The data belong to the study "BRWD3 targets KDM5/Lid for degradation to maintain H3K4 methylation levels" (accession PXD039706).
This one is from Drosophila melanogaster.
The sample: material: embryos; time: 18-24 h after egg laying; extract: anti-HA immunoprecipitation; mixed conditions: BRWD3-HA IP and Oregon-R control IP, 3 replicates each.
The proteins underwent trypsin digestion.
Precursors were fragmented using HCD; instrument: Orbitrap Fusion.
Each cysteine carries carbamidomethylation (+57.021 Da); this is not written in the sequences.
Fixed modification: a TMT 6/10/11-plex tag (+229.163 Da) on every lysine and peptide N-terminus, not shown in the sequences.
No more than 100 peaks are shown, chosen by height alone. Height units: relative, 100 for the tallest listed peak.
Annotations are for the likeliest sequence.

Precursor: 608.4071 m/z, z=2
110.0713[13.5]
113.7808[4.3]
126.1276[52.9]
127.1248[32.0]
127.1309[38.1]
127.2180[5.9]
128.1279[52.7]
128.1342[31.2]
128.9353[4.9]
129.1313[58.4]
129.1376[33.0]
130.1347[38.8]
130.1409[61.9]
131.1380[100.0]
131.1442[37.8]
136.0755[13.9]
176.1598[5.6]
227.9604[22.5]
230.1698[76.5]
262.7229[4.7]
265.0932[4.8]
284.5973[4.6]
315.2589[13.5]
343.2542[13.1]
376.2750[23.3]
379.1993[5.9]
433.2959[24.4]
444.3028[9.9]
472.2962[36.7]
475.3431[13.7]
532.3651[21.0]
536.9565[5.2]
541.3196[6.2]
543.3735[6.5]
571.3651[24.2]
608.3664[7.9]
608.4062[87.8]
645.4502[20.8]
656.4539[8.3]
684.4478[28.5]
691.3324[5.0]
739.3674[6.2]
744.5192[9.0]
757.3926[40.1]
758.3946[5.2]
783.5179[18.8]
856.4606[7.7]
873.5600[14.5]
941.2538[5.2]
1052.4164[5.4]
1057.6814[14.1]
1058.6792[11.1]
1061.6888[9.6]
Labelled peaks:
376.2750 y1 +K
433.2959 y2 +G
532.3651 y3 +V
645.4502 y4 +L
744.5192 y5 +V
873.5600 y6 +E
343.2542 b1 +I
472.2962 b2 +E
571.3651 b3 +V
684.4478 b4 +L
783.5179 b5 +V
315.2589 a1
444.3028 a2
543.3735 a3
656.4539 a4
608.4062 precursor++
230.1698 intact tag
126.1276 reporter ion
127.1248 reporter ion
127.1309 reporter ion
128.1279 reporter ion
128.1342 reporter ion
129.1313 reporter ion
129.1376 reporter ion
130.1347 reporter ion
130.1409 reporter ion
131.1380 reporter ion
131.1442 reporter ion
Sequence: IEVLVGK
Confidence: 99%
Also possible: none
Modified residues: only the fixed ones | Calculated monoisotopic mass: 1214.8004 Da | Error: -0.6 ppm | Intensity explained: 81% | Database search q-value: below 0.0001 | Protein: Large ribosomal subunit protein uL24m (mRpL24, Q9VMY1) | Residues: 90-96 | Order not fixed by the main ion series: none